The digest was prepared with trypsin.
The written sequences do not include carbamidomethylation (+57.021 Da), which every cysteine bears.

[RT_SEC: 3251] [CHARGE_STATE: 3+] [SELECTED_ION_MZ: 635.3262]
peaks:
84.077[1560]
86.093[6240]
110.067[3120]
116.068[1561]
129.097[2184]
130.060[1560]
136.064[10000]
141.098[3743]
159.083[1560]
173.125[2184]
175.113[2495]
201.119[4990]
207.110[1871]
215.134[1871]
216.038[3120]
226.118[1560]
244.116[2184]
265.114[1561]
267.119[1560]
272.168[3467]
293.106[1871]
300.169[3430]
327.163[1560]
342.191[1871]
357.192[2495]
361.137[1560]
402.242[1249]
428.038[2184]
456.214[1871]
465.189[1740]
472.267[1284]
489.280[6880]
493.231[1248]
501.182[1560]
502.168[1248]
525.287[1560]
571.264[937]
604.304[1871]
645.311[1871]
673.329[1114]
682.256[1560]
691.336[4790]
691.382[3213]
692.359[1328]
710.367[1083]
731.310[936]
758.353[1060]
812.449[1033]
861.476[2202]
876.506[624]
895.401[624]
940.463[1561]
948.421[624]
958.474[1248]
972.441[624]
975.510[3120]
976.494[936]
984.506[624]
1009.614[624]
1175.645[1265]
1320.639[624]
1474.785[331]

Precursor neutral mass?
The expression (m/z − 1.00728) × 3 evaluates to 1902.957 Da.

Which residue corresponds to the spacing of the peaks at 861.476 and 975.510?
With a residue mass of 114.043, asparagine (N) matches the gap of 114.034.

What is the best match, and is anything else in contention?
IWGVTGDSLNGLSDSLNR (secure)

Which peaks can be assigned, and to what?
y4 (489.280), a1 (86.093), y6 (691.336), a2 (272.168), b2 (300.169), y9 (975.510), y1 (175.113), b3 (357.192), y8 (861.476), y5 (604.304), int(TGDS) (361.137), y4-NH3 (472.267), y11 (1175.645), y3 (402.242), y9-NH3 (958.474), y6-H2O (673.329)

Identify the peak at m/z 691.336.
You are looking at y6 at m/z 691.336, which corresponds to the last 6 residues (SDSLNR), charge 1+.

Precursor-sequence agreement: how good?
A theoretical m/z of 635.3218 puts the error at +6.9 ppm.

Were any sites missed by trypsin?
Missed sites: 0.